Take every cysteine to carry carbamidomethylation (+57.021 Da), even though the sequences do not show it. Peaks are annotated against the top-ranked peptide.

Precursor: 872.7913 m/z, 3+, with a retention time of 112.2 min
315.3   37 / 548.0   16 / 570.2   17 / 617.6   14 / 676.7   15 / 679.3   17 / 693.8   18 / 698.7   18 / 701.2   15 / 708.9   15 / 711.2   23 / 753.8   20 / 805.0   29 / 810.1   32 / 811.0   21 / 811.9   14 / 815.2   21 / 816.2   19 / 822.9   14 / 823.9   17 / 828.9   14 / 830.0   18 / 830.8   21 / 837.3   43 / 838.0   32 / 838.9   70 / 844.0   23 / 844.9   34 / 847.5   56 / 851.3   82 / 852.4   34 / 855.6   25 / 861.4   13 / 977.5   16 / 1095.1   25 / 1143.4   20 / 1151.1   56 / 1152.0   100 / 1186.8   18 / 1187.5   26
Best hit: unknown
Observed mass: 2615.352 Da

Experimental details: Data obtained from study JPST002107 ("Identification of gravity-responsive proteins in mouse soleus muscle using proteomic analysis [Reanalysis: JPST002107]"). The sample was sourced from Mus musculus. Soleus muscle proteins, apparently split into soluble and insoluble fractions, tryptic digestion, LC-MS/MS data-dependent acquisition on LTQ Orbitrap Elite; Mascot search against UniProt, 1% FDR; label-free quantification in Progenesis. Digestion of the proteins employed trypsin. MS instrument: LTQ Orbitrap Elite | fragmentation: CID. Low-resolution MS/MS; allow 0.5 m/z on fragment masses.